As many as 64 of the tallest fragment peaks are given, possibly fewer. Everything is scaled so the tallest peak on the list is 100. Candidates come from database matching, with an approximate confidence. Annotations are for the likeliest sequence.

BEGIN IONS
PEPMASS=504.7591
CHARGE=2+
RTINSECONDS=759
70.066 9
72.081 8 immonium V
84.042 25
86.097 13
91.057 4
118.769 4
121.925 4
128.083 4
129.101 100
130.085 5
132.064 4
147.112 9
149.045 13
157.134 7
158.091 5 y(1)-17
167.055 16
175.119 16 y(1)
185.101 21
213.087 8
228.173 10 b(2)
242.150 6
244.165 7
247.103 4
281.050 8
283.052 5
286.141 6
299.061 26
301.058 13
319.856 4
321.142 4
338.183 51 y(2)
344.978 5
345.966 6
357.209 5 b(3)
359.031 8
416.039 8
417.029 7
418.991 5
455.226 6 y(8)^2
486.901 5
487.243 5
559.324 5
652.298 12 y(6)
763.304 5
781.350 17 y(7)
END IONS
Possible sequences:
1. VKEGAADYR [98%]
Modified residues: none | Elemental formula: C43H69N13O15 | Calculated monoisotopic mass: 1007.5036 Da | Precursor error: +0.0 ppm | Share of listed intensity explained: 25% | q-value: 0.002 | Taxon: Streptococcus pneumoniae | Residues whose order the peaks leave open: G4-D7

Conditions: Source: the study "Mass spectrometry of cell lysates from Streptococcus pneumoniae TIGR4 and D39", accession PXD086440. Species listed for the study: Streptococcus pneumoniae TIGR4 and Streptococcus pneumoniae D39. Sample conditions: strain: TIGR4; genotype: wild type; material: cell lysate; extract: size-exclusion fractions 4-5, >10 kDa, SDS-PAGE band. Digestion: trypsin. What were the spectra measured on? Q Exactive HF.